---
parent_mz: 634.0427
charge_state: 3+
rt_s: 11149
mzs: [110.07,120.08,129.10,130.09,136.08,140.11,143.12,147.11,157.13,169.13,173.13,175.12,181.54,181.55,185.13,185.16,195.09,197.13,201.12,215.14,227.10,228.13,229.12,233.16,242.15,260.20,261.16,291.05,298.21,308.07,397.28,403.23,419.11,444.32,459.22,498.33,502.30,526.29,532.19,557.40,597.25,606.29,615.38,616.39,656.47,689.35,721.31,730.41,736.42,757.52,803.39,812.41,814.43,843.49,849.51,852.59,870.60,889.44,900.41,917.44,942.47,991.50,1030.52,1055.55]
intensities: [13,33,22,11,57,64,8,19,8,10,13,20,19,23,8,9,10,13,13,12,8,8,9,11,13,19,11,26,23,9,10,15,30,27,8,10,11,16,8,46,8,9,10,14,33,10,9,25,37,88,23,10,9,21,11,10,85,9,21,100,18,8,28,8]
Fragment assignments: 129.10 [y1-H2O]; 130.09 [y1-NH3]; 136.08 [imm. Y]; 147.11 [y1]; 169.13 [internal PV-CO]; 173.13 [internal TV-CO]; 197.13 [internal PV]; 201.12 [internal TV]; 215.14 [internal LT]; 228.13 [internal NI]; 260.20 [y2]; 298.21 [internal LK(+56.03)]; 397.28 [internal VLK(+56.03)]; 444.32 [y3]; 498.33 [internal TVLK(+56.03)]; 526.29 [b5]; 557.40 [y4]; 656.47 [y5]; 689.35 [b6]; 757.52 [y6]; 803.39 [b7]; 852.59 [y7-H2O]; 870.60 [y7]; 889.44 [a8]; 900.41 [b8-NH3]; 917.44 [b8]; 1030.52 [b9]
Proposed peptide: IPVDTYNNILTVLK(+56.03)LK
How sure: fairly confident
Competing matches: -
Elemental formula: C89H150N20O25 | Backbone bonds with an ion: 11 of 15 | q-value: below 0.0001 | Source protein: Vacuolar protein sorting-associated protein 35 (VPS35, Q96QK1) | Precursor neutral mass: 1899.106 Da | Stretches of unproven order: I1-T5

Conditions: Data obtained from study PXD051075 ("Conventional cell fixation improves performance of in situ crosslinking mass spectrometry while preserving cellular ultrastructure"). The study's record names Escherichia coli and Homo sapiens. Experimental condition: strain: A549; material: cells; treatment: no fixation; dose: 1 mM labeling reagent; time: 30 min labeling; medium: Ham's F-12K with 10% FBS. Digestion: trypsin. The instrument in this experiment was Orbitrap Eclipse; ions were fragmented by HCD.